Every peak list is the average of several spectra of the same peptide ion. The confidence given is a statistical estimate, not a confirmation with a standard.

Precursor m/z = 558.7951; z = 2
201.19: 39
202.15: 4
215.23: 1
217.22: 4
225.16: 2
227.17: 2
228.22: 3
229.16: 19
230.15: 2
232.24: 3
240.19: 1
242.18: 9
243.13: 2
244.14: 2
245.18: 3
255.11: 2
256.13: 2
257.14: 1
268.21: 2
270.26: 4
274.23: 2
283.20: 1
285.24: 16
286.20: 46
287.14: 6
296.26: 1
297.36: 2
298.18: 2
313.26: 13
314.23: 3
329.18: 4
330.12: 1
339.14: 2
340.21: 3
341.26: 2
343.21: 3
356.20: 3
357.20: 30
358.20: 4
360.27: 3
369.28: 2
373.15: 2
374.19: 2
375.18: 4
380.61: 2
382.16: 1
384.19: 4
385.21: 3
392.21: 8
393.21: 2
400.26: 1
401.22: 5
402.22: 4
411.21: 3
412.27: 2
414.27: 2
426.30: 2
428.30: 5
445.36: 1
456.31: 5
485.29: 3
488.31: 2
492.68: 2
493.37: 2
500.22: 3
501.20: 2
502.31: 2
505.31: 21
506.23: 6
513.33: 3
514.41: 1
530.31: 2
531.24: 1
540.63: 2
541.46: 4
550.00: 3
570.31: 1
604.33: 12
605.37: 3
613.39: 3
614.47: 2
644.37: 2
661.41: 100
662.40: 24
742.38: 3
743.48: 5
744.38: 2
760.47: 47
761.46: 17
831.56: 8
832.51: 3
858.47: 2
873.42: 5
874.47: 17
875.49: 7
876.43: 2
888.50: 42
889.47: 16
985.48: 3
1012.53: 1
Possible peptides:
#1 DLGAVGVIC[Carbamidomethyl]GR, 99%
Mods: carbamidomethylation on C9 | Monoisotopic mass: 1115.5757 Da | Share of listed intensity explained: 70% | Species: Escherichia coli
Assigned peaks: 661.41 -> y6+, 760.47 -> y7+, 286.20 -> b3+, 888.50 -> y9+, 201.19 -> a2+, 357.20 -> b4+, 662.40 -> y6+ 13C, 505.31 -> y4+, 229.16 -> b2+, 761.46 -> y7+ 13C, 889.47 -> y9+ 13C, 604.33 -> y5+, 392.21 -> y3+, 831.56 -> y8+, 506.23 -> y4+ 13C, 743.48 -> y7-NH3+, 456.31 -> b5+, 428.30 -> a5+, 358.20 -> b4+ 13C, 375.18 -> y3-NH3+, 329.18 -> a4+, 832.51 -> y8+ 13C, 232.24 -> y2+, 485.29 -> a6+, 513.33 -> b6+, 605.37 -> y5+ 13C, 644.37 -> y6-NH3+, 268.21 -> b3-H2O+, 339.14 -> b4-H2O+, 488.31 -> y4-NH3+, 744.38 -> y7-NH3+ 13C, 393.21 -> y3+ 13C

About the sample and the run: The sample was sourced from Escherichia coli. Method used for fragmentation: HCD. MS2 resolution: low (0.5 m/z tolerance).